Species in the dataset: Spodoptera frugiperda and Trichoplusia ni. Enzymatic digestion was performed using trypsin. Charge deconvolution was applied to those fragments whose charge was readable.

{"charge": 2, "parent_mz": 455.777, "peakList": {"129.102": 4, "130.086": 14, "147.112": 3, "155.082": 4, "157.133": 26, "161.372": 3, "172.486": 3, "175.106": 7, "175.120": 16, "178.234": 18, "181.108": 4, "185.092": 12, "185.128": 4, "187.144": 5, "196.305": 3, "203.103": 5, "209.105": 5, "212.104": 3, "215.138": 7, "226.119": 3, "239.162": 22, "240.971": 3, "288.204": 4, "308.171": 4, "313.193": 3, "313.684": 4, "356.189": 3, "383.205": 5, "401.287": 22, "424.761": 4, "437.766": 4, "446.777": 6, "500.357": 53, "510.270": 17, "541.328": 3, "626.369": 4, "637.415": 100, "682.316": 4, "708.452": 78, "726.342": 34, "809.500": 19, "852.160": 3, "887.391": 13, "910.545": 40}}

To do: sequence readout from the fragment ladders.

Converting the precursor at m/z 455.777 (2+) to neutral mass gives 909.539 Da.

y ions in order from the C-terminus, measured from water plus a proton (19.018):
y1 175.120: +156.102 = R
y2 288.204: +113.084 = L/I
y3 401.287: +113.083 = L/I
y4 500.357: +99.070 = V
y5 637.415: +137.058 = H
y6 708.452: +71.037 = A
y7 809.500: +101.048 = T
What is left from the last y ion to MH+: 101.05 = T

b ladder, read from the N-terminal end, beginning with a proton (1.007):
b2 203.103: +202.096 = perhaps A + M, or T + T (order unknown)
b(n) 510.270: +307.167 = unidentified residues
Whole peptide (MH+, less water) minus the last b ion: 382.27 = unidentified residues

Answer: the peptide is TTAHVLIR, with calculated mass 909.540 Da. The steps do not tell L from I, so the letters chosen there are not shown by the ladders.

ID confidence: 0.99
Peak assignments: 175.120 [y1]; 288.204 [y2]; 401.287 [y3]; 500.357 [y4]; 637.415 [y5]; 708.452 [y6]; 809.500 [y7]; 203.103 [b2]; 510.270 [b5]; 185.092 [b2-18]; 175.106 [a2]; 446.777 [prec-18^2+]; 910.545 [prec]; 181.108 [internal AH-28]; 209.105 [internal AH]; 308.171 [internal AHV]